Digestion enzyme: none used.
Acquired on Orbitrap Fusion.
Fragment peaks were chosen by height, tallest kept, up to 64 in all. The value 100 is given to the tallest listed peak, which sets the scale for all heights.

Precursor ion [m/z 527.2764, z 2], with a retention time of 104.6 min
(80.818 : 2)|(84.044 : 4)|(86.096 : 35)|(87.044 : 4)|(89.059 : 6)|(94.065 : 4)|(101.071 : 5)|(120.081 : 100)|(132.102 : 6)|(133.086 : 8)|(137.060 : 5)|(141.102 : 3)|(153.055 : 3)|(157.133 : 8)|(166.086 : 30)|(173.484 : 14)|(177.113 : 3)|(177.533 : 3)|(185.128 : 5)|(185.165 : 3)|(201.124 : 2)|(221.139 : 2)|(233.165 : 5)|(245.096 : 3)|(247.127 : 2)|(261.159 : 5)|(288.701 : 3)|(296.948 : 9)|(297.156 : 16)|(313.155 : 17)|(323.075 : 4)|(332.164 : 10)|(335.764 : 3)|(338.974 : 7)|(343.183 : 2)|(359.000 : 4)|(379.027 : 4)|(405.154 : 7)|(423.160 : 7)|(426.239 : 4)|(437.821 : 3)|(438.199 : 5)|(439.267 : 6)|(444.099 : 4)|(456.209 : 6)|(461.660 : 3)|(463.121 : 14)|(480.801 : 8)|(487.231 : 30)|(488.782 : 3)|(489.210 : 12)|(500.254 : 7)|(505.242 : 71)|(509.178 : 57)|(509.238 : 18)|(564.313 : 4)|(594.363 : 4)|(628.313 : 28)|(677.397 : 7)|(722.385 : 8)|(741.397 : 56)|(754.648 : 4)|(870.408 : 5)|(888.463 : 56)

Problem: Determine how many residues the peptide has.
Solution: Number of residues: 9.

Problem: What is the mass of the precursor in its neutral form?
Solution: The value is 1052.538 Da, the product of (m/z − 1.00728) and 2.

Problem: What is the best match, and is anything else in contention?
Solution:
#1 ALM(+15.99)PAQLFF (prob. 99%)

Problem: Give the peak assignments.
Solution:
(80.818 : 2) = unknown|(84.044 : 4) = imm. Q-NH3|(86.096 : 35) = imm. L/I|(87.044 : 4) = unknown|(89.059 : 6) = unknown|(94.065 : 4) = unknown|(101.071 : 5) = imm. Q|(120.081 : 100) = imm. F|(132.102 : 6) = unknown|(133.086 : 8) = unknown|(137.060 : 5) = unknown|(141.102 : 3) = unknown|(153.055 : 3) = unknown|(157.133 : 8) = a2|(166.086 : 30) = y1|(173.484 : 14) = unknown|(177.113 : 3) = unknown|(177.533 : 3) = unknown|(185.128 : 5) = b2|(185.165 : 3) = unknown|(201.124 : 2) = unknown|(221.139 : 2) = unknown|(233.165 : 5) = int LF-CO|(245.096 : 3) = int M(+15.99)P|(247.127 : 2) = unknown|(261.159 : 5) = int LF|(288.701 : 3) = unknown|(296.948 : 9) = unknown|(297.156 : 16) = int PAQ|(313.155 : 17) = y2|(323.075 : 4) = unknown|(332.164 : 10) = b3|(335.764 : 3) = unknown|(338.974 : 7) = unknown|(343.183 : 2) = unknown|(359.000 : 4) = unknown|(379.027 : 4) = unknown|(405.154 : 7) = unknown|(423.160 : 7) = unknown|(426.239 : 4) = y3|(437.821 : 3) = unknown|(438.199 : 5) = unknown|(439.267 : 6) = unknown|(444.099 : 4) = unknown|(456.209 : 6) = unknown|(461.660 : 3) = unknown|(463.121 : 14) = unknown|(480.801 : 8) = unknown|(487.231 : 30) = unknown|(488.782 : 3) = unknown|(489.210 : 12) = unknown|(500.254 : 7) = b5|(505.242 : 71) = unknown|(509.178 : 57) = unknown|(509.238 : 18) = unknown|(564.313 : 4) = b6-CH4SO|(594.363 : 4) = unknown|(628.313 : 28) = b6|(677.397 : 7) = b7-CH4SO|(722.385 : 8) = y6|(741.397 : 56) = b7|(754.648 : 4) = unknown|(870.408 : 5) = unknown|(888.463 : 56) = b8

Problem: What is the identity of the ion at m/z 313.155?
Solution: The peak at m/z 313.155 is the ion y2, which here means the last 2 residues (FF), charge 1+.

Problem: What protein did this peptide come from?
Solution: Phosphatidylinositol 3-kinase catalytic subunit type 3 (PIK3C3, Q8NEB9), residues 615 to 623.